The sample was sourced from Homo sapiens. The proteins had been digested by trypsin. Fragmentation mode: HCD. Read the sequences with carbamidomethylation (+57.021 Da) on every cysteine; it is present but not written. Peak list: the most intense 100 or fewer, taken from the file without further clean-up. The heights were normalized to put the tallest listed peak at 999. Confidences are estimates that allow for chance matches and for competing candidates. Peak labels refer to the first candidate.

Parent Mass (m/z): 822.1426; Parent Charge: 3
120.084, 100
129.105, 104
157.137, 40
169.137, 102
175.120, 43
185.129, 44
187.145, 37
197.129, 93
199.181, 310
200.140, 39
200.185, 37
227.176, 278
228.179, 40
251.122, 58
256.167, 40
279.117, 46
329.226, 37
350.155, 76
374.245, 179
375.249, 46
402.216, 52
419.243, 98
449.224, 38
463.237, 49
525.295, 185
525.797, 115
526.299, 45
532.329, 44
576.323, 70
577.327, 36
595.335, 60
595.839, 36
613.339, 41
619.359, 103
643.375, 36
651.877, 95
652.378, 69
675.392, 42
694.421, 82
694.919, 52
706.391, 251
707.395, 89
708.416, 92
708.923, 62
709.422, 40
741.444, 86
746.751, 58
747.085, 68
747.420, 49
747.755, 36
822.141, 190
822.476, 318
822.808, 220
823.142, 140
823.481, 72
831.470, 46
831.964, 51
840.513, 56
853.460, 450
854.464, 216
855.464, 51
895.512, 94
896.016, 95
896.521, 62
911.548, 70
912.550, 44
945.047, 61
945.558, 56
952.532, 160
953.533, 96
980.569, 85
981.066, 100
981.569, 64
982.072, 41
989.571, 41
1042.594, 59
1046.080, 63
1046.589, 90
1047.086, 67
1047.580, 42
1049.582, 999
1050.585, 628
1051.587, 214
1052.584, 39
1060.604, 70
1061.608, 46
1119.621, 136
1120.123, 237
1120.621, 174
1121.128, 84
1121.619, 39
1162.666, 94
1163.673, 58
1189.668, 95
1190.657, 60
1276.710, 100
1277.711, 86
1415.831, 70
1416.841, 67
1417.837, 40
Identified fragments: 175.120 -> y1, 419.243 -> y3, 532.329 -> y4, 619.359 -> y5, 706.391 -> y6, 853.460 -> y7, 952.532 -> y8, 1049.582 -> y9, 525.295 -> y9^2, 1162.666 -> y10, 1276.710 -> y11, 831.470 -> y14^2, 895.512 -> y15^2, 945.047 -> y16^2, 980.569 -> y17^2, 1046.080 -> y18^2, 1119.621 -> y19^2, 746.751 -> y19^3, 227.176 -> b2, 374.245 -> b3, 576.323 -> b5, 675.392 -> b6, 989.571 -> b8, 1060.604 -> b9, 651.877 -> b11^2, 1415.831 -> b12, 708.416 -> b12^2, 402.216 -> y3-NH3, 1042.594 -> b9-H2O, 199.181 -> a2, 822.141 -> precursor^3, 197.129 -> PV internal, 200.140 -> AK internal, 251.122 -> FM-CO internal, 279.117 -> FM internal, 350.155 -> FMA internal, 449.224 -> FMAV internal, 463.237 -> LFMA internal, 120.084 -> F immonium, 200.185 -> a2 iso1, 228.179 -> b2 iso1, 375.249 -> b3 iso1, 525.797 -> y9^2 iso1, 526.299 -> y9^2 iso2, 577.327 -> b5 iso1, 652.378 -> b11^2 iso1, 707.395 -> y6 iso1, 708.923 -> b12^2 iso1, 709.422 -> b12^2 iso2, 747.085 -> y19^3 iso1, 747.420 -> y19^3 iso2, 747.755 -> y19^3 iso3, 822.476 -> precursor^3 iso1, 822.808 -> precursor^3 iso2, 823.142 -> precursor^3 iso3, 854.464 -> y7 iso1, 855.464 -> y7 iso2, 896.016 -> y15^2 iso1, 896.521 -> y15^2 iso2, 953.533 -> y8 iso1, 981.066 -> y17^2 iso1, 981.569 -> y17^2 iso2, 982.072 -> y17^2 iso3, 1046.589 -> y18^2 iso1, 1047.086 -> y18^2 iso2, 1047.580 -> y18^2 iso3, 1050.585 -> y9 iso1, 1051.587 -> y9 iso2, 1052.584 -> y9 iso3, 1061.608 -> b9 iso1, 1120.123 -> y19^2 iso1, 1120.621 -> y19^2 iso2, 1121.128 -> y19^2 iso3, 1163.673 -> y10 iso1, 1277.711 -> y11 iso1, 1416.841 -> b12 iso1, 1417.837 -> b12 iso2
Putative IDs:
1) LLFMAVKWAKNLPVFSSLPFR, very high
Modifications: none
Molecular formula: C121H186N28O25S
Matched intensity: 87%
Cleavages seen: 18 of 20
Protein's organism: Homo sapiens
Order taken from the database: P19-F20